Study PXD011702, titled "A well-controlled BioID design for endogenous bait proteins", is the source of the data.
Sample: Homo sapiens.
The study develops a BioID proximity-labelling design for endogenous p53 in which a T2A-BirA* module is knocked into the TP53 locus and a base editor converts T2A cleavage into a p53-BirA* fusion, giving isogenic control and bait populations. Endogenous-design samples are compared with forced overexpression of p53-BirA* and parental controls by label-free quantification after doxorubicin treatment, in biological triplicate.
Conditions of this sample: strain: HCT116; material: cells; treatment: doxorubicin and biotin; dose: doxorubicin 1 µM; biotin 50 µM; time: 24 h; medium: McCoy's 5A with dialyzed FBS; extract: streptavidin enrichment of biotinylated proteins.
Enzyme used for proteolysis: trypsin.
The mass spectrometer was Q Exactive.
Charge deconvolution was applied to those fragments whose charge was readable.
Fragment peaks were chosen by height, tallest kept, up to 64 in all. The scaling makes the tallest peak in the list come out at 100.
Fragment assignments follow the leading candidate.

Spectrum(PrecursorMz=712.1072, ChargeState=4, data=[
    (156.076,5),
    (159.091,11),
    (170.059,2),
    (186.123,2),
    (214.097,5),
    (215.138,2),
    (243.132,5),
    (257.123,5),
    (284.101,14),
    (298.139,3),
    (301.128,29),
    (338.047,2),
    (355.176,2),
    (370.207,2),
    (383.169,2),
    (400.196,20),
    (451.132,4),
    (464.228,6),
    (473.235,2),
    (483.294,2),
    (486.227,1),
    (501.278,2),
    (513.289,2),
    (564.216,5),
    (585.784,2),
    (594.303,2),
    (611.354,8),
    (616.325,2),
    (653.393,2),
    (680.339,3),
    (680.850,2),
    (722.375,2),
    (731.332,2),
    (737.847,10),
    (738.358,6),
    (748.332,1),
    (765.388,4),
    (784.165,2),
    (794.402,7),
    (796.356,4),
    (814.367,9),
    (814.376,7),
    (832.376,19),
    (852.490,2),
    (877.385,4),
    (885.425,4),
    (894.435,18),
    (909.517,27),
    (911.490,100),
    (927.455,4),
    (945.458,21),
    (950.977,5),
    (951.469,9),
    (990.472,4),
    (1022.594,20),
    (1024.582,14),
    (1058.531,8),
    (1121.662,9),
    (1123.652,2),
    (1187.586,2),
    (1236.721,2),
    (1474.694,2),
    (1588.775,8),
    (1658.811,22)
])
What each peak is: nothing assigned
Top hit: unidentified
Observed mass: 2844.400 Da